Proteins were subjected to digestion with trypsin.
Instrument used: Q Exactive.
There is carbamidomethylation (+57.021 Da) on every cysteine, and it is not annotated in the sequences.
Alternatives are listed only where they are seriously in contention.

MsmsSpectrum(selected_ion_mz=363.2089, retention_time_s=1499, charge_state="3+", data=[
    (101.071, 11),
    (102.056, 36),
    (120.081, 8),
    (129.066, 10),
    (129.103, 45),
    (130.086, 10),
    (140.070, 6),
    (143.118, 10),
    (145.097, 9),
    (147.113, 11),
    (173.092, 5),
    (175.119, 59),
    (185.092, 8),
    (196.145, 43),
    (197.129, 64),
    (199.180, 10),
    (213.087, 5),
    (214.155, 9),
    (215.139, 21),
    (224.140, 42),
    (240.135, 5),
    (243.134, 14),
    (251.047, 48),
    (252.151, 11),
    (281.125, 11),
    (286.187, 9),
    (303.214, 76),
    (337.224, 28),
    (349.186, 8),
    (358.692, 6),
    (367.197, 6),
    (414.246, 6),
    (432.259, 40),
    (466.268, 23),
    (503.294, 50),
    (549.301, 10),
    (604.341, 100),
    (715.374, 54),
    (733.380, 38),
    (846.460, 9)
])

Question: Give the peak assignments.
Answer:
175.119  y1
303.214  y2
432.259  y3
503.294  y4
252.151  y4(2+)
604.341  y5
733.380  y6
367.197  y6(2+)
846.460  y7
286.187  y2-17
414.246  y3-18
715.374  y6-18
224.140  b2-18
337.224  b3-18
466.268  b4-18
101.071  a1
214.155  a2
145.097  int TA-28
173.092  int TA
215.139  int LE-28
243.134  int LE
102.056  immonium E

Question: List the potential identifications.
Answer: QLLETAEKR [almost certain]

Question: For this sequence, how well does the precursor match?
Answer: Calculation gives m/z 363.2084, hence an error of +1.4 ppm.

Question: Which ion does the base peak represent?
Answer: The peak at m/z 604.341 is assigned to y5, which represents the last 5 residues (TAEKR), charge 1+.